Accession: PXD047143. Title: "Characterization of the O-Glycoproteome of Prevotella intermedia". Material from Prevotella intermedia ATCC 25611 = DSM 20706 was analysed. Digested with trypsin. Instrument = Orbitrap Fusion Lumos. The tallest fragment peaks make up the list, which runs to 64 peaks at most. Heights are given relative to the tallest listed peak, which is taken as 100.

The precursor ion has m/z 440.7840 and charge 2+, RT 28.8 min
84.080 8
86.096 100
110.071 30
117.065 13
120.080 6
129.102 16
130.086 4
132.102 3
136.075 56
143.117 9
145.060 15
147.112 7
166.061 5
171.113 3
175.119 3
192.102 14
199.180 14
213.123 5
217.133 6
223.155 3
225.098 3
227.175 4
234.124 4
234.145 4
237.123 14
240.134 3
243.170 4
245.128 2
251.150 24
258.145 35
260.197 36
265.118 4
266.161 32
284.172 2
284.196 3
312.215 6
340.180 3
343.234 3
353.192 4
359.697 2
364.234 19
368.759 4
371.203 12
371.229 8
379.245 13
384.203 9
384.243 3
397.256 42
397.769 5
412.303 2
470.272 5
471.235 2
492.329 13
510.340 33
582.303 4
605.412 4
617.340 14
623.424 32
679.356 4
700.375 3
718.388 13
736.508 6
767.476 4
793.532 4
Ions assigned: y1 (132.10); y2 (260.20); y3 (397.26); y4 (510.34); y5 (623.42); y5^2+ (312.22); y6 (736.51); y6^2+ (368.76); y7 (793.53); b2 (145.06); b3 (258.15); b4 (371.23); y2-17 (243.17); y3-18 (379.25); y4-18 (492.33); b3-18 (240.13); a2 (117.07); a4 (343.23); GL-28 internal (143.12); GL internal (171.11); LI-28 internal (199.18); IH-28 internal (223.16); LI internal (227.18); IH internal (251.15); HK internal (266.16); GLI internal (284.20); IIH internal (364.23); imm. K-17 (84.08); imm. L/I (86.10); imm. H (110.07)
Best hit: SGLIIHKL
Confidence in the match: confident
PTMs: none; Chemical formula: C41H73N11O10; Theoretical neutral mass: 879.5542 Da; Precursor error: -0.8 ppm; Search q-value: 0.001; Observed mass: 879.553 Da; Peptide ends: one end was not made by the enzyme; Order taken from the database: none